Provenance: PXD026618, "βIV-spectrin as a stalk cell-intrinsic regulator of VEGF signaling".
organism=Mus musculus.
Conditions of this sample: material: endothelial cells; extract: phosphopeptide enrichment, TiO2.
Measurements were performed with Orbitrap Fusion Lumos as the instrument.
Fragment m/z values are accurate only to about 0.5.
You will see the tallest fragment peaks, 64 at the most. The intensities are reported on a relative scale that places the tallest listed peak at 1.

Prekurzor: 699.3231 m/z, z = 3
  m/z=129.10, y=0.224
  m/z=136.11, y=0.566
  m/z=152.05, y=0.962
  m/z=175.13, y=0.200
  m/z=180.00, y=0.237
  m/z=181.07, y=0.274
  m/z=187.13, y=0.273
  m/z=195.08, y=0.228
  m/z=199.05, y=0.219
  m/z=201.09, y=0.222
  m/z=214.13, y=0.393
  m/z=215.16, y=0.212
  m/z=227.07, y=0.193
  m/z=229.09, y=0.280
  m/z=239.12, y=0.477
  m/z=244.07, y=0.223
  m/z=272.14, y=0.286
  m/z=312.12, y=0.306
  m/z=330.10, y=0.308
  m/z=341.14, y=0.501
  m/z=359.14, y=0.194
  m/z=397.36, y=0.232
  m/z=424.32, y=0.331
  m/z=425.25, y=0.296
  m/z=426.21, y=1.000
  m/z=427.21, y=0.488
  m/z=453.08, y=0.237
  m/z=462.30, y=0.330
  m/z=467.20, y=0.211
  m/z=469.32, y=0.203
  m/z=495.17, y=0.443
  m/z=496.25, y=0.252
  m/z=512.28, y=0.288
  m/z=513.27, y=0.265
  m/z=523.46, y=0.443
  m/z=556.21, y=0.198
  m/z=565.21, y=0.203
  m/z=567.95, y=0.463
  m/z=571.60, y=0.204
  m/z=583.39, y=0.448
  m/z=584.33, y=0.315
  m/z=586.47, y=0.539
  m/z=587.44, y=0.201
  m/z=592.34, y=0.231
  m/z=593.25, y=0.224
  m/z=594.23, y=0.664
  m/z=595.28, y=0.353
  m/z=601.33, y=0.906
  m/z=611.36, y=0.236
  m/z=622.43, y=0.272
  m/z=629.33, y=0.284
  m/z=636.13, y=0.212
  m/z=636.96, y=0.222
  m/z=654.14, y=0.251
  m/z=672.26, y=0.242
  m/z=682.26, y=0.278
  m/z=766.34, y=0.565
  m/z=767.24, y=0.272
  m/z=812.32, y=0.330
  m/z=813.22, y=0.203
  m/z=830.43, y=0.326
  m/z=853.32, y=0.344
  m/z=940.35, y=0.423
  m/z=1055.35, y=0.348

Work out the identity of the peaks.
175.13 is y1 +R, 272.14 is y2 +P, 426.21 is y4 +PG, 830.43 is b8, 594.23 is y6-98, 766.34 is y8-98, 853.32 is y9-98, 214.13 is a2, 767.24 is y8-98 iso1

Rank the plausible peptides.
QISLASETLDSSGDVS(+79.97)PGPR
Probability: 0.99

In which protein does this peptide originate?
Rho guanine nucleotide exchange factor 40 (Arhgef40, Q3UPH7), residues 1457 to 1476.